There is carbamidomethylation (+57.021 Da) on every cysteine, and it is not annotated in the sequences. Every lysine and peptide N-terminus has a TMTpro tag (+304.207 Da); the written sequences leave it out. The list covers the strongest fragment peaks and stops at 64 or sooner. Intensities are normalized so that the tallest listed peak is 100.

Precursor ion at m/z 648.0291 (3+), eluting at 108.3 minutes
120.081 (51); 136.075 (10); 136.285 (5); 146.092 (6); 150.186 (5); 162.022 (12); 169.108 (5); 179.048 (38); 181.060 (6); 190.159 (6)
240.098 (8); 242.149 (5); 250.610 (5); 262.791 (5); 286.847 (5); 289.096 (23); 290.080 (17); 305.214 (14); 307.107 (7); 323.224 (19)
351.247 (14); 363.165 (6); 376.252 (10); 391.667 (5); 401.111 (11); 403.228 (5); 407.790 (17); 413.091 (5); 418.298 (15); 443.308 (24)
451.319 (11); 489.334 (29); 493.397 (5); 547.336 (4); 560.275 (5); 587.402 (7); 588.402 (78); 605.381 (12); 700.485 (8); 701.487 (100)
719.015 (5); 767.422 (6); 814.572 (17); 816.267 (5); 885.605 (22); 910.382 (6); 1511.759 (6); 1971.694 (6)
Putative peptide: ALVLIAFAQYLQQC
Certainty: very high, 99%
Molecular formula: C84[13C]7H145N19[15N]2O23S
Calculated mass: 1941.0718 Da
Intensity explained: 62%
Source protein: Albumin (ALB, P02768)
Position in protein: 45-58
Taxon: Homo sapiens
Neutral mass: 1941.065 Da
Peak identities: {"immonium F": 120.08, "immonium Y": 136.08, "y1": 179.05, "int. LQ": 242.15, "y2-H2O": 289.10, "y2-NH3": 290.08, "whole tag": 305.21, "y2": 307.11, "int. AQY": 363.17, "b1": 376.25, "b2": 489.33, "b3": 588.40, "b4": 701.49, "b5": 814.57, "b6": 885.61}

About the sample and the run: The analysed material came from Homo sapiens. Protein cleavage by trypsin. Instrument: Orbitrap Exploris 480, HCD.